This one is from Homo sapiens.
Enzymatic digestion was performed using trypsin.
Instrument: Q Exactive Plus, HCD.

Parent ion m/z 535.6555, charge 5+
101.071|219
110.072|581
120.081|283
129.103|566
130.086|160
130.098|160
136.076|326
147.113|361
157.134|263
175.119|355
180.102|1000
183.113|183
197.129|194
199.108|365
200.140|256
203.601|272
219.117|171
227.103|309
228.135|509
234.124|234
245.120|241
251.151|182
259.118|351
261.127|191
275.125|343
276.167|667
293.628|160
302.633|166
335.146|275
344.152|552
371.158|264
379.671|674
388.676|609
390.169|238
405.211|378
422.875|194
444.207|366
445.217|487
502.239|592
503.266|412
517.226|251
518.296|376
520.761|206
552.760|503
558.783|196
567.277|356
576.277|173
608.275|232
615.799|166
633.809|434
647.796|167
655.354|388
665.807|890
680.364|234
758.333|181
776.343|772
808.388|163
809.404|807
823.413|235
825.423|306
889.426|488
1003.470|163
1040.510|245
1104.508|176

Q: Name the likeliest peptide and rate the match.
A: HHNQSTAINLNNPESQSM[Oxidation]HLETR
How sure: 99%

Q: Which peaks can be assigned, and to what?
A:
* 101.071 = immonium Q
* 110.072 = immonium H
* 175.119 = y1
* 199.108 = internal-PE-CO
* 200.140 = internal-IN-CO
* 227.103 = internal-PE
* 228.135 = internal-IN
* 251.151 = internal-HL
* 259.118 = b4^2
* 275.125 = b2
* 276.167 = y2
* 293.628 = b5-H2O^2
* 302.633 = b5^2
* 344.152 = b6-H2O^2
* 371.158 = b3-H2O
* 379.671 = b7-H2O^2
* 388.676 = b7^2
* 405.211 = y3
* 444.207 = y11^3
* 445.217 = b8^2
* 502.239 = b9^2
* 517.226 = b4
* 518.296 = y4
* 520.761 = y9-CH4SO^2
* 552.760 = y9^2
* 558.783 = b10^2
* 608.275 = y10-H2O^2
* 615.799 = b11^2
* 633.809 = y11-CH4SO^2
* 655.354 = y5
* 665.807 = y11^2
* 758.333 = b7-H2O
* 776.343 = b7
* 825.423 = y7-CH4SO
* 889.426 = b8
* 1003.470 = b9
* 1040.510 = y9-CH4SO
* 1104.508 = y9

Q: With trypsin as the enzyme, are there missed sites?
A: None were missed.

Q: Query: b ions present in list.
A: b2, b4, b5, b7, b8, b9, b10 and b11.

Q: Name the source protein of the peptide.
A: Eukaryotic translation initiation factor 3 subunit A (EIF3A, Q14152), residues 211 to 233.

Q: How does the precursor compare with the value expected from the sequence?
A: The calculated m/z is 535.6536, so the error is +3.6 ppm.